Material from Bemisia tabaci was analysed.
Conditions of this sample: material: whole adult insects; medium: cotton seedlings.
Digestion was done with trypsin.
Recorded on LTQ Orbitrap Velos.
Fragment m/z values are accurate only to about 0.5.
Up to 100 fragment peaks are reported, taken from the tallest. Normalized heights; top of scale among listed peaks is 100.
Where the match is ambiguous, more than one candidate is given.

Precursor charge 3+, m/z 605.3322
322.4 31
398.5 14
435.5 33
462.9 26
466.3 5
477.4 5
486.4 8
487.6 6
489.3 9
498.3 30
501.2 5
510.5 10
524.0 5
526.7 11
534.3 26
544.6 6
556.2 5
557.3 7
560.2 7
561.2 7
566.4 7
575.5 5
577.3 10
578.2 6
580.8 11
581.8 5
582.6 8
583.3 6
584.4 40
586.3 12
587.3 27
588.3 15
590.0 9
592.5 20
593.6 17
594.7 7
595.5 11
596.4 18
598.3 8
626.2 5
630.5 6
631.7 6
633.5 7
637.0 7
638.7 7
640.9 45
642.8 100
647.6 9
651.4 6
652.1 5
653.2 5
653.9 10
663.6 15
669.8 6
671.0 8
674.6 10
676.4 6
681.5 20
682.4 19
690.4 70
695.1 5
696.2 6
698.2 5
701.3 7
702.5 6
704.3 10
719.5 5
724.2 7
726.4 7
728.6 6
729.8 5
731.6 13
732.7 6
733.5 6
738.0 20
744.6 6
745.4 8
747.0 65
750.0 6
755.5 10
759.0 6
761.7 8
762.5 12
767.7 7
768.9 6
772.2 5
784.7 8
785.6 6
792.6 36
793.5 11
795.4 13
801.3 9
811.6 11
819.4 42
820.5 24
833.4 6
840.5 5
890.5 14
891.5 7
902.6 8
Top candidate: HSVSSLAIEAGDLVLFR
Confidence: firm, 99%
Error: +0.8 ppm; Bond coverage: 8 of 16; Protein match: Fe2OG dioxygenase domain-containing protein (BEMITA_LOCUS5382, A0A9P0F2K3); Location: 196-212; Taxon: Bemisia tabaci; Measured neutral mass: 1812.975 Da; Order taken from the database: H1-I8, F16-R17
Labelled peaks: 322.4 y(2) +FR, 435.5 y(3) +L, 534.3 y(4) +V, 647.6 y(5) +L, 762.5 y(6) +D, 819.4 y(7) +G, 890.5 y(8) +A, 510.5 y(9)^2 +E, 398.5 b(8)^2, 462.9 b(9)^2 +E, 584.4 b(12)^2 +AGD, 640.9 b(13)^2 +L, 690.4 b(14)^2 +V, 747.0 b(15)^2 +L, 811.6 b(16)-18^2, 498.3 b(5) or b(10)^2, 795.4 b(8) or y(15)^2, 891.5 y(8) M+1